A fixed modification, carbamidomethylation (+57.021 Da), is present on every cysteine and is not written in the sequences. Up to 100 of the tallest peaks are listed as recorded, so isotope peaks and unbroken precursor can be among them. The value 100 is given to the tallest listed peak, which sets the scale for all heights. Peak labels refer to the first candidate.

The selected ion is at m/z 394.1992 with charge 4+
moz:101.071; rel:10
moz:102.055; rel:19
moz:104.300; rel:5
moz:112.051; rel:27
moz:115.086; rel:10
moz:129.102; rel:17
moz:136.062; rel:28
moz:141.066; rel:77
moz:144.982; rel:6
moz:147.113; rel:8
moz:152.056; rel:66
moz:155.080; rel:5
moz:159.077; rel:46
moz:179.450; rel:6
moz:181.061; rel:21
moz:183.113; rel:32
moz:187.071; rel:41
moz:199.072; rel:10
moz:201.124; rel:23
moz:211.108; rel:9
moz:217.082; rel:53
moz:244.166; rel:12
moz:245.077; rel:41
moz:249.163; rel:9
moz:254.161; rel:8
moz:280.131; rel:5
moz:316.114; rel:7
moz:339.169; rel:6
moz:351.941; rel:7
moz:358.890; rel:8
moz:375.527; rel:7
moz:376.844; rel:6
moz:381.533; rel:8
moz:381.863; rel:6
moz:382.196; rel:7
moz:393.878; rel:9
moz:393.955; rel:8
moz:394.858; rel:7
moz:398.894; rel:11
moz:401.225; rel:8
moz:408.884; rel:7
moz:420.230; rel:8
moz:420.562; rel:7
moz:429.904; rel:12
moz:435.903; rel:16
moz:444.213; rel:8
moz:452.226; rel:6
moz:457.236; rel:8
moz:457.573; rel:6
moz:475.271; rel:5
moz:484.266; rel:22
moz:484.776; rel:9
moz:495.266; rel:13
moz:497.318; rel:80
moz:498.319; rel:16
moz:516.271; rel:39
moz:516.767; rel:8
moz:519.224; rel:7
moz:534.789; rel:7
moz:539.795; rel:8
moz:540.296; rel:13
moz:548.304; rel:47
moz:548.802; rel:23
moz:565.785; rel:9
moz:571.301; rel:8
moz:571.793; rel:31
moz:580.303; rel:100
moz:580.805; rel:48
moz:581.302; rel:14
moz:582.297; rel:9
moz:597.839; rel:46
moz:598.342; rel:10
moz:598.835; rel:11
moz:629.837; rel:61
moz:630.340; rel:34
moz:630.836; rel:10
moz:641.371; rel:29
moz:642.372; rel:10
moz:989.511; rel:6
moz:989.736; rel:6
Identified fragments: y1 +K (147.11), y2 +P (244.17), y4 +PR (497.32), y4(2+) (249.16), y6 +GS (641.37), y9(2+) +RSM(+15.99) (516.27), y10(2+) +Q (580.30), y11(2+) +V (629.84), y11(3+) (420.23), b2 +AD (187.07), b3 +E (316.11), b12(3+) (444.21), y1-H2O (129.10), y10-CH4SO(2+) (548.30), y10-H2O(2+) (571.30), y10-NH3(2+) (571.79), y11-CH4SO(2+) (597.84), a2 (159.08), imm Q (101.07), imm E (102.06), y11(3+) M+1 (420.56), y4 M+1 (498.32), y10-CH4SO(2+) M+1 (548.80), y10(2+) M+1 (580.81), y10(2+) M+2 (581.30), y11-CH4SO(2+) M+1 (598.34), y11(2+) M+1 (630.34), y11(2+) M+2 (630.84), y6 M+1 (642.37)
Rank 1: ADEVQRSM(+15.99)GSPRPK
Estimated confidence: very strong, 99%
PTMs: oxidation on M8; Matched intensity: 53%; Backbone bonds with an ion: 8 of 13; From protein: Beta-adducin (ADD2, P35612); Protein positions: 446-459; Precursor neutral mass: 1572.768 Da; Peptide ends: one end was not made by the enzyme; Stretches of unproven order: A1-D2, R6-M8, G9-S10, P11-R12

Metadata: This one is from Homo sapiens. Experimental condition: material: brain; extract: sarkosyl-insoluble fraction; method: label-free LC-MS/MS, Q Exactive Plus. Digestion protease: trypsin. The data were collected using HCD fragmentation.